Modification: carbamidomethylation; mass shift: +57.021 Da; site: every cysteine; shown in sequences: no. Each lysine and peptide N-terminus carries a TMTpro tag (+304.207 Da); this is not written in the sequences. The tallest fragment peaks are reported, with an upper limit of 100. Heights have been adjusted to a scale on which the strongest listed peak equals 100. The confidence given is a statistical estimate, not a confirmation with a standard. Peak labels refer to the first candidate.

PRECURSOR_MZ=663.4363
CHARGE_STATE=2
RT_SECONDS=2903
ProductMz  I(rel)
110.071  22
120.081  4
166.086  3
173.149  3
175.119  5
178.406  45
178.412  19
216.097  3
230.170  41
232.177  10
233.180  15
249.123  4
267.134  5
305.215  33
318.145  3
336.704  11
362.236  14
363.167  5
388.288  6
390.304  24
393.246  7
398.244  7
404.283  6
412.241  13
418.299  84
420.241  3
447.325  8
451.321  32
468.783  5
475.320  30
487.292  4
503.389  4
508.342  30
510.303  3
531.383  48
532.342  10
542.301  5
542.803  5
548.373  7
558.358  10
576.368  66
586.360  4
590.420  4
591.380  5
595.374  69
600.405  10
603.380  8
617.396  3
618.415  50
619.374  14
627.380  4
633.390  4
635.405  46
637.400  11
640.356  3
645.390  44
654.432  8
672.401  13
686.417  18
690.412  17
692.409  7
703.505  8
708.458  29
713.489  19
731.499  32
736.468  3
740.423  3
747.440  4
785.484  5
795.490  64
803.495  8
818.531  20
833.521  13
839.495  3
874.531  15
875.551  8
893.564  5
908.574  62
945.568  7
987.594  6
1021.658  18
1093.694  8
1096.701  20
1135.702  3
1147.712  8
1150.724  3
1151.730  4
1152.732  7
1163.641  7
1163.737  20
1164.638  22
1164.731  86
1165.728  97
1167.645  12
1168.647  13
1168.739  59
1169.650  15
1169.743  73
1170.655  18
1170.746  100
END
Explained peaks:
m/z 451.321: y1
m/z 508.342: y2
m/z 595.374: y3
m/z 708.458: y4
m/z 795.490: y5
m/z 908.574: y6
m/z 418.299: b1
m/z 531.383: b2
m/z 618.415: b3
m/z 731.499: b4
m/z 818.531: b5
m/z 875.551: b6
m/z 600.405: b3-H2O
m/z 713.489: b4-H2O
m/z 390.304: a1
m/z 503.389: a2
m/z 590.420: a3
m/z 703.505: a4
m/z 654.432: parent-H2O++
m/z 305.215: whole tag
Peptide: LLSLSGK
Certainty: uncertain, 50%
Runners-up: LLSISGK (outside chance, 25%); ILSLSGK (outside chance, 20%)

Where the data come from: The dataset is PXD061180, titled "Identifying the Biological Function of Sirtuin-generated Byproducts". The sample was sourced from Homo sapiens. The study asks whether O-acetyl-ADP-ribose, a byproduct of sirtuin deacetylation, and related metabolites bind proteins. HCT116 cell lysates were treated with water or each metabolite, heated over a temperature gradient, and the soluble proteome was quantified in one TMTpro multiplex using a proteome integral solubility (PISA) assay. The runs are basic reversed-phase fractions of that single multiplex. Conditions of this sample: strain: HCT116; material: cell lysate; extract: soluble fraction after 48-58 °C heat gradient; multiplexed treatments: water control, O-acetyl-ADP-ribose, ADP-ribose, nicotinamide, NAD, AMP (1 mM each). Digestion of the proteins employed trypsin. The spectra come from Orbitrap Fusion Lumos, and fragmentation was by HCD.